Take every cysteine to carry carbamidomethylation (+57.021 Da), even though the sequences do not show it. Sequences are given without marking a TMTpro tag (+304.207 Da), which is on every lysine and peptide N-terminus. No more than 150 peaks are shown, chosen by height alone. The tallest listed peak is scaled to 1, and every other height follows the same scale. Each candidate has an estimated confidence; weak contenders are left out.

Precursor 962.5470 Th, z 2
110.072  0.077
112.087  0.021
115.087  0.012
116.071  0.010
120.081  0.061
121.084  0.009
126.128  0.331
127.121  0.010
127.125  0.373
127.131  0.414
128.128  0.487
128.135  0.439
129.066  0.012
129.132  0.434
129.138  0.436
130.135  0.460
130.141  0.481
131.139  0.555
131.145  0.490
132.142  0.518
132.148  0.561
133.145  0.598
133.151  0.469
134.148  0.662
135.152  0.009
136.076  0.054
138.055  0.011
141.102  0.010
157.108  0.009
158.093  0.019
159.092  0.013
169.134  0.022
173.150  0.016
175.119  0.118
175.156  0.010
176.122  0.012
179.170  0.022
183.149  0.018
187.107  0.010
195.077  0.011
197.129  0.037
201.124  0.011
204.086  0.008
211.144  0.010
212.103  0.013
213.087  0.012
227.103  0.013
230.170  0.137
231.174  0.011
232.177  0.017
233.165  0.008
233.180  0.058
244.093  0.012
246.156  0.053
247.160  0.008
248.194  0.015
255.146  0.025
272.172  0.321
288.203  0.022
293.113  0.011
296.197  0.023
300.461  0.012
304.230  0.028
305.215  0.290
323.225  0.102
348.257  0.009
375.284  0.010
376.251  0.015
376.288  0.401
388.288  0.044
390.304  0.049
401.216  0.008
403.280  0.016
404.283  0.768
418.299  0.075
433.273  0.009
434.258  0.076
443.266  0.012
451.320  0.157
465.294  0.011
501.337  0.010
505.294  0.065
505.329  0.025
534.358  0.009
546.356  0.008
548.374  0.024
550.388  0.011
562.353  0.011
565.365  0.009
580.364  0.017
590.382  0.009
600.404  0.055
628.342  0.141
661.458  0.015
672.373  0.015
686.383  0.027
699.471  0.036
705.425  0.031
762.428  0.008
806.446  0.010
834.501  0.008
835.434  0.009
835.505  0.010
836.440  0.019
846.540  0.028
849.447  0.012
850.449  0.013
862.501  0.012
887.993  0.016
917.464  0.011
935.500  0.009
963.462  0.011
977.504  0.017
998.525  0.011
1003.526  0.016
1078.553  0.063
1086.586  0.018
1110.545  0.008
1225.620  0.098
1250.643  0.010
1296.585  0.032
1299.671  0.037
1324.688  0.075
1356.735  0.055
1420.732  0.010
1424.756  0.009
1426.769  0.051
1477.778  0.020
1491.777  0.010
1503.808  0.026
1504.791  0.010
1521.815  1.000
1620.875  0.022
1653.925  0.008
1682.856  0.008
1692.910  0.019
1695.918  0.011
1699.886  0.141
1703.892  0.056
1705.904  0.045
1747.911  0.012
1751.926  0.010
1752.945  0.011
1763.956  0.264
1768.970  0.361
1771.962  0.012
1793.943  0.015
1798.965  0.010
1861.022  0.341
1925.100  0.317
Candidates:
  VPVVFTQYSVVEPR	0.99
Modified residues: only the fixed ones; Elemental formula: C84[13C]7H143N19[15N]2O24; Calculated monoisotopic mass: 1923.0790 Da; Error: +0.2 ppm; Explained intensity: 68%; Cleavages seen: 11 of 13; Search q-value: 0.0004; Protein match: Vacuolar protein sorting-associated protein 13D isoform X1 (VPS13D, A0A9F5MWM0); Residues: 3523-3536; Protein's organism: Python bivittatus; Stretches of unproven order: S9-V11
Assignments:
- immonium R-NH3, 112.09
- immonium F, 120.08
- immonium F M+1, 121.08
- tag reporter, 126.13
- tag reporter, 127.12
- tag reporter, 127.13
- tag reporter, 127.13
- tag reporter, 128.13
- tag reporter, 128.14
- tag reporter, 129.13
- tag reporter, 129.14
- tag reporter, 130.14
- tag reporter, 130.14
- tag reporter, 131.14
- tag reporter, 131.15
- tag reporter, 132.14
- tag reporter, 132.15
- tag reporter, 133.15
- tag reporter, 133.15
- tag reporter, 134.15
- tag reporter, 135.15
- immonium Y, 136.08
- y1-H2O, 157.11
- y1-NH3, 158.09
- y1, 175.12
- y1 M+1, 176.12
- y2-NH3, 255.15
- y2, 272.17
- internal-PVV, 296.20
- tag ion, 305.22
- a1, 376.29
- y3, 401.22
- b1, 404.28
- internal-PVVF, 443.27
- b2, 501.34
- b3, 600.40
- internal-PVVFTQ, 672.37
- y6, 686.38
- b4, 699.47
- b5, 846.54
- y7, 849.45
- y8, 977.50
- y9, 1078.55
- y10, 1225.62
- y11, 1324.69

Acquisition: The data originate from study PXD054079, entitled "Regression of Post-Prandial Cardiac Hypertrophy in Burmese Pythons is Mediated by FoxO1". The sample was sourced from Python bivittatus. Cleavage enzyme: trypsin. The experiment used Q Exactive HF-X as its mass spectrometer. These are deconvoluted peaks, so an ion of higher charge, the precursor included, can appear at its 1+ m/z.